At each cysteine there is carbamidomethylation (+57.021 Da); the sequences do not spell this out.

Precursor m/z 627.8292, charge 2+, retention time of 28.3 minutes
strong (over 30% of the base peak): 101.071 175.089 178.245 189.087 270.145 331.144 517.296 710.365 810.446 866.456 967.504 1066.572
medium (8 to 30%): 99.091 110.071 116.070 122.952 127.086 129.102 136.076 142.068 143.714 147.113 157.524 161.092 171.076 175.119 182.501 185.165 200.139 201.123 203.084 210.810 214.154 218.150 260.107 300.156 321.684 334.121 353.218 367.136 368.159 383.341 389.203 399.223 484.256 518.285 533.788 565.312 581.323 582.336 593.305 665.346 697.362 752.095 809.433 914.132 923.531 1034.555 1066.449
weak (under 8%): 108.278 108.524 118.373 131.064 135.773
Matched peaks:
- 147.113: y1 +K
- 581.323: y4 +MFR
- 710.365: y5 +E
- 809.433: y6 +V
- 866.456: y7 +G
- 967.504: y8 +T
- 484.256: y8++
- 1066.572: y9 +V
- 533.788: y9++
- 189.087: b2 +ST
- 389.203: b4 +VT
- 129.102: y1-H2O
- 171.076: b2-H2O
- 270.145: b3-H2O
- 161.092: a2
Ranked matches:
1. STVTGVEMFRK | firm
Mods: none | Chemical formula: C54H91N15O17S | Calculated mass: 1253.6438 Da | Precursor mass error: +0.0 ppm | Protein match: Elongation factor Tu (tuf, A0A2G9IHV0) | Organism: Prevotella intermedia | Order taken from the database: S1-T2, M8-R10
Likely interfering peptide: AMQIIDNHLAK, 2+, precursor 627.34. Ions: b2 203.084, y2 218.150, b3 331.144, y5 582.336, y6 697.362, y7 810.446, y8 923.531

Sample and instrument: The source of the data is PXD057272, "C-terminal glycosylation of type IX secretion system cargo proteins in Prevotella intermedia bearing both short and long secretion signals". The specimen is from Prevotella intermedia ATCC 25611 = DSM 20706. Recorded for this sample: strain: ATCC 25611; medium: brain-heart infusion and tryptic soy broth with hemin, vitamin K and cysteine; time: 24 h growth. Digestion was done with trypsin. For these measurements the instrument was Orbitrap Fusion Lumos.